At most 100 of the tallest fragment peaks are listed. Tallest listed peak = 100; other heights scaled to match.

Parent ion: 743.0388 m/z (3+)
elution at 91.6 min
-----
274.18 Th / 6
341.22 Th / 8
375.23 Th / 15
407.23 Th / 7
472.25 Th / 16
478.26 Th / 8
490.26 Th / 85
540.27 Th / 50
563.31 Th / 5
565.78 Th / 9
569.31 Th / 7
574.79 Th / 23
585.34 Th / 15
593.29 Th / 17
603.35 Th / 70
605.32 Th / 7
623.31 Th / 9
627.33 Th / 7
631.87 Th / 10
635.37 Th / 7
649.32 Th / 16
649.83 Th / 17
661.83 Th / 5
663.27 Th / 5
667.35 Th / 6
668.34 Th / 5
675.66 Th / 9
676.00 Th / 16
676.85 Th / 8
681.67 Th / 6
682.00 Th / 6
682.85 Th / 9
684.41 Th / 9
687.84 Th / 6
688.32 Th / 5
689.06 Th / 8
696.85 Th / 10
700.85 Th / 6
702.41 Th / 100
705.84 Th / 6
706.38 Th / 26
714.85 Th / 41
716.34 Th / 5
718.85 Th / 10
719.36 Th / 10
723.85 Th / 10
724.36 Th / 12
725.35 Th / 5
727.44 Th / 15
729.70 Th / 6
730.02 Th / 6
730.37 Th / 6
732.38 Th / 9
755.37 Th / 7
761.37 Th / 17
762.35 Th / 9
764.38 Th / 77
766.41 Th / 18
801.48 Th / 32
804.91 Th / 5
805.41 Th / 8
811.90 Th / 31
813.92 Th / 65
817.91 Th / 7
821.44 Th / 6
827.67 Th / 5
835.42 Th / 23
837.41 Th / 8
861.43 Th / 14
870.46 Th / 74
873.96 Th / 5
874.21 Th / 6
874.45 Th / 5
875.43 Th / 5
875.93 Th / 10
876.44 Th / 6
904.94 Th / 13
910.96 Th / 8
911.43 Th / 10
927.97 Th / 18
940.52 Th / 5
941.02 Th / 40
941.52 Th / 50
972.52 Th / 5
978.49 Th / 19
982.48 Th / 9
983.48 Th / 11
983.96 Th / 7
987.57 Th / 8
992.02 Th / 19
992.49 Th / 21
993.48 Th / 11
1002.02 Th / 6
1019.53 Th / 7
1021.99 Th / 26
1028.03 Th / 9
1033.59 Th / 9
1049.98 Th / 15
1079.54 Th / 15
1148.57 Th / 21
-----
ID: LASFSVWNKDPFELDAYPK
Probability: 99%
Other contenders: none close
Formula: C106H151N23O30 | Calculated monoisotopic mass: 2226.0997 Da | Mass error: -2.3 ppm | Share of listed intensity explained: 26% | Neutral mass: 2226.095 Da
Annotated peaks:
y9++	540.27
y13++	811.90
y17++	1021.99
y6	706.38
y7	835.42
b10++	574.79
b10	1148.57
y16++	978.49
b13++	761.37
y5	593.29
y9	1079.54
y14++	861.43
y15++	904.94
y8 M+1	983.48
y12++ M+1	719.36
b15++ M+1	875.93
b12++	696.85
y12++	718.85
y8	982.48
b10-H2O++	565.78
b11++	623.31
y4	478.26
y3	407.23
b17-NH3++	983.96
b6	605.32
b14++	817.91
b12-H2O++	687.84
b15++	875.43
y11++	661.83

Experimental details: Recorded for this sample: organism: acid mine drainage microbial community; material: biofilm; time: time point 0; setting: laboratory bioreactor, 40 °C, aerobic. Protease used: trypsin. How were the spectra acquired? On LTQ Orbitrap Velos, using CID.